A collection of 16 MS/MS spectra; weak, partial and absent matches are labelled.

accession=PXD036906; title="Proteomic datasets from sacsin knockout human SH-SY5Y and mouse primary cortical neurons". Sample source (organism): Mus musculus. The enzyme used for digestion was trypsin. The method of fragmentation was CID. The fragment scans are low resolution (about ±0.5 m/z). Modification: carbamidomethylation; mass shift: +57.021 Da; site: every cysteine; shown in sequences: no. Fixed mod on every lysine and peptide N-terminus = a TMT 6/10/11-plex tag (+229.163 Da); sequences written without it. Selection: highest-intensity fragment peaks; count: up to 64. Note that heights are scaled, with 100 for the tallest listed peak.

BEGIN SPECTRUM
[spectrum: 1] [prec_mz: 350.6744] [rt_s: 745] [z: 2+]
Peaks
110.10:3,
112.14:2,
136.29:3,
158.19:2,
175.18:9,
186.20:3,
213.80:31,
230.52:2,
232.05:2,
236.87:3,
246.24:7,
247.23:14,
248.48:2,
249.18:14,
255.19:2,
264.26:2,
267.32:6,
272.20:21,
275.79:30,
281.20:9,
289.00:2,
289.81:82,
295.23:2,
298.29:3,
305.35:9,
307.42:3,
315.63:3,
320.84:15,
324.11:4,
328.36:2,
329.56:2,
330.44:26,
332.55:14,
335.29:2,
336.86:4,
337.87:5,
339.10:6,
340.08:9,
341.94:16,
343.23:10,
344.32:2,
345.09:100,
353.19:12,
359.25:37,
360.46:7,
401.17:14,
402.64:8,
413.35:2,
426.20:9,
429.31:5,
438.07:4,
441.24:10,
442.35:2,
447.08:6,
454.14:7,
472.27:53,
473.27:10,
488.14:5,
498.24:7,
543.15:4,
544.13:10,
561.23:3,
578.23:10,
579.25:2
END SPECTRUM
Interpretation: unassigned

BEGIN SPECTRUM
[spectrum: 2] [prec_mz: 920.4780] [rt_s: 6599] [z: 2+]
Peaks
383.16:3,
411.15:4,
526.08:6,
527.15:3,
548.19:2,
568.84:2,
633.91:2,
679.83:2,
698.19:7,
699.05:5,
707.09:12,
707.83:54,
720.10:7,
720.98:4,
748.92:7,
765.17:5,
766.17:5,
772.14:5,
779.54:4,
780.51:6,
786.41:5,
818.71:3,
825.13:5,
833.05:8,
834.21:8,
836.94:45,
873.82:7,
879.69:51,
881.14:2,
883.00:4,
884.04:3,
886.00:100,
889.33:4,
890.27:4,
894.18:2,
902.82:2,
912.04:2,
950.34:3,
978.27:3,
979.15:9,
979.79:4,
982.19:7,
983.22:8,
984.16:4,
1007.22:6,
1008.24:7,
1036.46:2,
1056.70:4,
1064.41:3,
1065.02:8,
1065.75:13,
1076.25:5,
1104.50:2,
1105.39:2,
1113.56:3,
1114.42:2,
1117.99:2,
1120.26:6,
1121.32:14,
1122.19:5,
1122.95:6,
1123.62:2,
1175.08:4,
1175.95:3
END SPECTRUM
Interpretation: unassigned

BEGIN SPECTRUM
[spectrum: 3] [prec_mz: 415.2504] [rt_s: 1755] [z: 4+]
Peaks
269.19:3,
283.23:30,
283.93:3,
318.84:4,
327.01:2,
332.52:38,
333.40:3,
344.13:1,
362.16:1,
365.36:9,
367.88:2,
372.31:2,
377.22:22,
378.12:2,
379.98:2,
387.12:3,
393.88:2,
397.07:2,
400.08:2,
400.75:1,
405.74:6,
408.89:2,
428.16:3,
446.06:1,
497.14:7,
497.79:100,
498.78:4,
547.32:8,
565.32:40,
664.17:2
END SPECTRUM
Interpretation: VVHVPYRDSK, probability 75% / another sequence or form, probability 25%
Ion assignments: 497.79 is y6++; 365.36 is y7+++; 428.16 is b2+; 565.32 is b3+; 283.23 is b3++; 664.17 is b4+; 332.52 is b4++ or y6+++; 547.32 is y7++ or b3-H2O+

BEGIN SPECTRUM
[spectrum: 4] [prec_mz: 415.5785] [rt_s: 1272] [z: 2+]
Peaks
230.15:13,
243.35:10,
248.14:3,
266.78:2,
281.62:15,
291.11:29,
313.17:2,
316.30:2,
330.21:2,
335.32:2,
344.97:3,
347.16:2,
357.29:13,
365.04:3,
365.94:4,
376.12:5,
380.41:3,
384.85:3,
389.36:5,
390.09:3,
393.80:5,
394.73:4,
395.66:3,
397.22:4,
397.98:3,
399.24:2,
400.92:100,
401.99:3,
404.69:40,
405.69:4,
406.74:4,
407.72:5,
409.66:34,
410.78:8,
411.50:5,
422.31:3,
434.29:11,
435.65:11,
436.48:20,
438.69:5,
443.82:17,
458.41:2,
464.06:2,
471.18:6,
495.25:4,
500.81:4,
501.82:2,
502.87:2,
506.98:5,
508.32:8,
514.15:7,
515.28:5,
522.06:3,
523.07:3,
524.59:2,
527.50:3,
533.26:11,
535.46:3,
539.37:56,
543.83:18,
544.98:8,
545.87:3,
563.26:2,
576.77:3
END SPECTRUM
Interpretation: not identified

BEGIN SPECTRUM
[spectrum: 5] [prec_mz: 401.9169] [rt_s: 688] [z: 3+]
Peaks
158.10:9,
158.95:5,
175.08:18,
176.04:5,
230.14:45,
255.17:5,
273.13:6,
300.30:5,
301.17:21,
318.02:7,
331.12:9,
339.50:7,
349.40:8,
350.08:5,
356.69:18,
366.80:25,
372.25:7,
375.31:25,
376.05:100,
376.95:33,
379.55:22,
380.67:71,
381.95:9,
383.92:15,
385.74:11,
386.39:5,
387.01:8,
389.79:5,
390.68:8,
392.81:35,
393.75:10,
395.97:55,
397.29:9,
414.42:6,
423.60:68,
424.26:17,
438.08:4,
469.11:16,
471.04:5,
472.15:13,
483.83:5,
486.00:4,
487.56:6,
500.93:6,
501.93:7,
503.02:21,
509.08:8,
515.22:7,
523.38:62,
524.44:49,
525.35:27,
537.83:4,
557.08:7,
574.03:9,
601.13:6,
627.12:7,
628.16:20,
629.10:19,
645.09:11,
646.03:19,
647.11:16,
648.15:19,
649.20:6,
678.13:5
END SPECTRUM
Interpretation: unknown

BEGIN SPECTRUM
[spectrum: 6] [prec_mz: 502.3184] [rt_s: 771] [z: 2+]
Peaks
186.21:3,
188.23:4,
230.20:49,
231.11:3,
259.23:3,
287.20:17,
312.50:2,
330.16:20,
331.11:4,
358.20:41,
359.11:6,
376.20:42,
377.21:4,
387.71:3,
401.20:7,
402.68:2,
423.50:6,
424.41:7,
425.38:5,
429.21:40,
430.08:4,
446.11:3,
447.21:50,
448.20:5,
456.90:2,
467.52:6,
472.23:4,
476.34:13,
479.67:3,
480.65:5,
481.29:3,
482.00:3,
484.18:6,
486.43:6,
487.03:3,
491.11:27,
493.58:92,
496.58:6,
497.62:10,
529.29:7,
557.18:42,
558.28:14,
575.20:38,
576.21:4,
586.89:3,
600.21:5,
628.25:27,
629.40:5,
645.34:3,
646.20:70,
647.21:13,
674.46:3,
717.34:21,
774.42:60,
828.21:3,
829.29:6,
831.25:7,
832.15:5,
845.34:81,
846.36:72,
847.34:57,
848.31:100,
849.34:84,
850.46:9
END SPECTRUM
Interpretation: GGGGVAK, probability 40% / another sequence or form, probability 60%
Ion assignments: 376.20 is y1+; 447.21 is y2+; 717.34 is y6+; 287.20 is b1+; 401.20 is b3+; 557.18 is b5+; 628.25 is b6+; 358.20 is y1-H2O+; 429.21 is y2-H2O+; 493.58 is parent-H2O++; 377.21 is y1+ 13C; 430.08 is y2-H2O+ 13C; 448.20 is y2+ 13C; 558.28 is b5+ 13C; 629.40 is b6+ 13C

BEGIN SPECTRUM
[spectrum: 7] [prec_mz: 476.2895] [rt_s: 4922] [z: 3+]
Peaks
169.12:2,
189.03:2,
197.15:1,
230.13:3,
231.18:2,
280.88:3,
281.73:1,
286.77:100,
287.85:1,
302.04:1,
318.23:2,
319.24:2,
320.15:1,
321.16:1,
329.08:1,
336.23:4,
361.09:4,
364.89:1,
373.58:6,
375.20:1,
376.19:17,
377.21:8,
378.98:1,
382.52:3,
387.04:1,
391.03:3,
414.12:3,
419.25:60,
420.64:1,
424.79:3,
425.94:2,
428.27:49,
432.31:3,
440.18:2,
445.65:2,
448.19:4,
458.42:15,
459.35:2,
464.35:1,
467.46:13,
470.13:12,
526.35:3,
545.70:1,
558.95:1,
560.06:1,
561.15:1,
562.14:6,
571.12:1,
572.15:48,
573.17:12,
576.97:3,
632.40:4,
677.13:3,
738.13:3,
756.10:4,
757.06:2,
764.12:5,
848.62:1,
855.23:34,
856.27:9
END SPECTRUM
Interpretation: FFMTVPVK, probability 65% / another sequence or form, probability 35%
Ion assignments: 376.19 is y1+; 572.15 is y3+; 286.77 is y3++; 336.23 is y4++; 756.10 is b4+; 855.23 is b5+; 428.27 is b5++; 738.13 is b4-H2O+; 419.25 is b5-H2O++; 467.46 is b6-H2O++; 470.13 is parent-H2O+++; 573.17 is y3+ 13C; 757.06 is b4+ 13C; 856.27 is b5+ 13C

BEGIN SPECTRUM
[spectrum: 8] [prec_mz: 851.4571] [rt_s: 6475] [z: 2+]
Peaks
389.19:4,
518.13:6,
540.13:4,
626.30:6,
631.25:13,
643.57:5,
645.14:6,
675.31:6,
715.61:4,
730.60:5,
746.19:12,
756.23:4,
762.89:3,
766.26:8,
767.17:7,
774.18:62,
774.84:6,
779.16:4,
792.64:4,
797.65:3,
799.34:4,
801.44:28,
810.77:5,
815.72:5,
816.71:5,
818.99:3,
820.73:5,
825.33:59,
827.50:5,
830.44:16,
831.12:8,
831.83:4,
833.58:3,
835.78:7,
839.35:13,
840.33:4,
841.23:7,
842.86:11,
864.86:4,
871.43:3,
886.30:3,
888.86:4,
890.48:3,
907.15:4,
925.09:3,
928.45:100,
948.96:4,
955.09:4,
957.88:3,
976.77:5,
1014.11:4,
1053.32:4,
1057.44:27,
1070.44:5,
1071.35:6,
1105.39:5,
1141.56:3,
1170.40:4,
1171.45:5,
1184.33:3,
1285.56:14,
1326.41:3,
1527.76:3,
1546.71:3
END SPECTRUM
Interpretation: no confident match

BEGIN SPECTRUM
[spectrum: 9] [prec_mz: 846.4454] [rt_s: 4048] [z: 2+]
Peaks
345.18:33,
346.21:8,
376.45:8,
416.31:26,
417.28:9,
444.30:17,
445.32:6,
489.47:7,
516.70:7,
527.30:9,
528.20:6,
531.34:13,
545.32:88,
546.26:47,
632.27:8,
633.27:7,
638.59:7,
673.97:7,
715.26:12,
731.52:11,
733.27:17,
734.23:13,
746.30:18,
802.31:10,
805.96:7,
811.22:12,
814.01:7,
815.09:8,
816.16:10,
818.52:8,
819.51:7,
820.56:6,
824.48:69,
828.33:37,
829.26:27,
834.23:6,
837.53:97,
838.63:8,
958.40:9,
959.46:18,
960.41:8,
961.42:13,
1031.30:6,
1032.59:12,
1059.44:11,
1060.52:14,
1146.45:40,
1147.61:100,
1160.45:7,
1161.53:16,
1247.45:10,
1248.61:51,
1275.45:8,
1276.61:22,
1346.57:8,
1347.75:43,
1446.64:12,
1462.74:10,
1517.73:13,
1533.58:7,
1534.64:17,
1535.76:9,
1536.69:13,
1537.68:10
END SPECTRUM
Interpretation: no confident match

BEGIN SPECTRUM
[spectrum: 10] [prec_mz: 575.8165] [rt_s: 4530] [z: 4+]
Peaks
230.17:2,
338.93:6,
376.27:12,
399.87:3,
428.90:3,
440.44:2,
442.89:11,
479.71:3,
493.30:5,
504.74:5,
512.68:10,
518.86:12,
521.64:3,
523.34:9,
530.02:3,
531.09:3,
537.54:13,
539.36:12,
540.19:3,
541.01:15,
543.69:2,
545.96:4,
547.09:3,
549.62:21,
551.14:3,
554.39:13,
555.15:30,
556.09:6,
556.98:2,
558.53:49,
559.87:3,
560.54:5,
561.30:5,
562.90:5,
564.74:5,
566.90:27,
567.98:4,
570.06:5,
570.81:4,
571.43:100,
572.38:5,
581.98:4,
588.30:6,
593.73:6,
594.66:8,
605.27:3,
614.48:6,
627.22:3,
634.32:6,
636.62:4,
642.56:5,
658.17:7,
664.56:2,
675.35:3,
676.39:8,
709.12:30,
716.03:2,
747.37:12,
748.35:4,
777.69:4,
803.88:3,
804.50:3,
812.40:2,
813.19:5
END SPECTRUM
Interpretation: none found

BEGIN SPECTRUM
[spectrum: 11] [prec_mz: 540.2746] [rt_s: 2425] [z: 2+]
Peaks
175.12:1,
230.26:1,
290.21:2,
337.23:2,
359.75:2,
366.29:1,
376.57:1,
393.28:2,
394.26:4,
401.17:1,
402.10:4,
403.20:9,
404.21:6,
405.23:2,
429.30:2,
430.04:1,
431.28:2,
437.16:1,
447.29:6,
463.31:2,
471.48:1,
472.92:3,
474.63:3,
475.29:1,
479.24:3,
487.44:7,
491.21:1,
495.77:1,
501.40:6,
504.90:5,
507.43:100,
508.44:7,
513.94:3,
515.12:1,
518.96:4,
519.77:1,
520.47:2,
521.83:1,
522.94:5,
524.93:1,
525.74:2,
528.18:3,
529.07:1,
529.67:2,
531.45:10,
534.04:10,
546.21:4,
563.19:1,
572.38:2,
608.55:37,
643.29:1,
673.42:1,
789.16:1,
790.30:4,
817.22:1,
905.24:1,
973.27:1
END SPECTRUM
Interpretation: no confident match

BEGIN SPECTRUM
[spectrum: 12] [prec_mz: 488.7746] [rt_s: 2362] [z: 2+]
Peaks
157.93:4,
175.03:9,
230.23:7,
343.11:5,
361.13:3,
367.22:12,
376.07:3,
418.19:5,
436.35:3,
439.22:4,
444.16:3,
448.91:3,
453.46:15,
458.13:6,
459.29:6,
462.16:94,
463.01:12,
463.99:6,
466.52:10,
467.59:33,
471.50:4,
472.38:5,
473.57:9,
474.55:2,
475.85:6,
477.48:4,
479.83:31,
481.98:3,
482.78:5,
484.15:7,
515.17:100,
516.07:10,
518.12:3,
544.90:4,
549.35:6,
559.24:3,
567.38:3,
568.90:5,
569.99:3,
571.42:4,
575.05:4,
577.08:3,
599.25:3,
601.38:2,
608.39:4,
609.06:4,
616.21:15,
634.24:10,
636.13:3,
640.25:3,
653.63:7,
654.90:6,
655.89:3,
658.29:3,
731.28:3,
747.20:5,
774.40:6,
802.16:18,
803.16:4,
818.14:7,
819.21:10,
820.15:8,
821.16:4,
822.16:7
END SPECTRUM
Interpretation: no peptide assigned

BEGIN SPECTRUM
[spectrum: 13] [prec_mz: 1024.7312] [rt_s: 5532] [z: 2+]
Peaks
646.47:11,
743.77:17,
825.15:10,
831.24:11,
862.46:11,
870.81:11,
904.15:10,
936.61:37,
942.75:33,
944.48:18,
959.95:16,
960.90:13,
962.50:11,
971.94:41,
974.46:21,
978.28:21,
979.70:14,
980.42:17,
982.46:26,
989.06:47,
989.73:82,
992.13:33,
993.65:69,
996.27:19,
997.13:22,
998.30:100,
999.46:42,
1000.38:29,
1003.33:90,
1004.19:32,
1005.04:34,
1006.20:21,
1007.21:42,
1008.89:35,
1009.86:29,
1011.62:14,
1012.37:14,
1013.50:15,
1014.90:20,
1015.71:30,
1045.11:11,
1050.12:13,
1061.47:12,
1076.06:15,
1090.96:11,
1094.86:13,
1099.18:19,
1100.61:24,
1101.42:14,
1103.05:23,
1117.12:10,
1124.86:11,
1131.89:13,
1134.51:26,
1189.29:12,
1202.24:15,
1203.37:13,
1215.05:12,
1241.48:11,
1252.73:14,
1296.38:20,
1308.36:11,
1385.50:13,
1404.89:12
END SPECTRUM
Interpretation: no peptide assigned

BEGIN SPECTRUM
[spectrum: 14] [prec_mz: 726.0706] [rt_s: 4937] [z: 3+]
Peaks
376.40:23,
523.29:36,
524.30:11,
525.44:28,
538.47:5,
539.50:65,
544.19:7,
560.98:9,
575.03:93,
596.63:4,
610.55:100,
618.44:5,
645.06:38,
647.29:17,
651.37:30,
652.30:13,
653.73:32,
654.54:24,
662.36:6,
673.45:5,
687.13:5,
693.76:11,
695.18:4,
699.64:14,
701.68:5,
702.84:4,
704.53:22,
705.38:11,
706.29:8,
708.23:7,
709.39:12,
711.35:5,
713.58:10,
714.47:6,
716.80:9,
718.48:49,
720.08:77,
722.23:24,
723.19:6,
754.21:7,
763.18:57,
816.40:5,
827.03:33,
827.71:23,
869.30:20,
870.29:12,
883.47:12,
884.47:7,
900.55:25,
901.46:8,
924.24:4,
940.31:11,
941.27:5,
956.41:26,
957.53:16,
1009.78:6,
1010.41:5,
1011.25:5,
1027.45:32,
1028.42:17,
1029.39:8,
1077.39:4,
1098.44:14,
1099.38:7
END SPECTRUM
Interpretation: unidentified

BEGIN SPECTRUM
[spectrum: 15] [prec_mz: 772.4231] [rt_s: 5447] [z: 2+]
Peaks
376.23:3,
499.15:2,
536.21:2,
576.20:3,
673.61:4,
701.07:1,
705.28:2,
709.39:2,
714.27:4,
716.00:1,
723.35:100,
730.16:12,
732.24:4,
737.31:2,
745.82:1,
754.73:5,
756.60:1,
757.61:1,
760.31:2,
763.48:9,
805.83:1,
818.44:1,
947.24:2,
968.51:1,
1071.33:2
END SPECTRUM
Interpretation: S[+79.9663]LSELESLK, probability 35% / SLS[+79.9663]ELESLK, probability 25% / another sequence or form, probability 40%
The doubt is over which residue is modified.
Ion assignments for the first candidate: 376.23 is y1+; 576.20 is y3+; 499.15 is b3-H3PO4+; 723.35 is parent-H3PO4++; 763.48 is parent-H2O++

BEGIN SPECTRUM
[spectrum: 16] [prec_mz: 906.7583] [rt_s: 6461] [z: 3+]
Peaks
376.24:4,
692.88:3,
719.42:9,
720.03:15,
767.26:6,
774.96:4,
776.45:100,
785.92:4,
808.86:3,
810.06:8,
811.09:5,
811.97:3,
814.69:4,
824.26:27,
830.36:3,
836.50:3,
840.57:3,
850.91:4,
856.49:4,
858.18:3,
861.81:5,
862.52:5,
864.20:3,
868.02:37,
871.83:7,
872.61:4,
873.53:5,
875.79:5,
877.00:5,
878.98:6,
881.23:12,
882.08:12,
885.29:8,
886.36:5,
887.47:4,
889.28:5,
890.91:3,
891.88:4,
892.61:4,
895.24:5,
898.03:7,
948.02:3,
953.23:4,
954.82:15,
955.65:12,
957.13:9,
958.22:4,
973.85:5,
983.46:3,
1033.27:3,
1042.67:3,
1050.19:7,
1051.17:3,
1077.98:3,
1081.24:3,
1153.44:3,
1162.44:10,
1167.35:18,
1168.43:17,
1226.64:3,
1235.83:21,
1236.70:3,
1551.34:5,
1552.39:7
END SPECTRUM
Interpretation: TVDSDCSSTQQLPLFGNNEFMV, probability 60% / another sequence or form, probability 40%
Ion assignments: 810.06 is y7+; 957.13 is y8+; 1167.35 is y10+; 1081.24 is b8+; 720.03 is b11++; 776.45 is b12++; 881.23 is b14++; 954.82 is b15++; 983.46 is b16++; 1162.44 is b19++; 1235.83 is b20++; 811.09 is y7+ 13C; 958.22 is y8+ 13C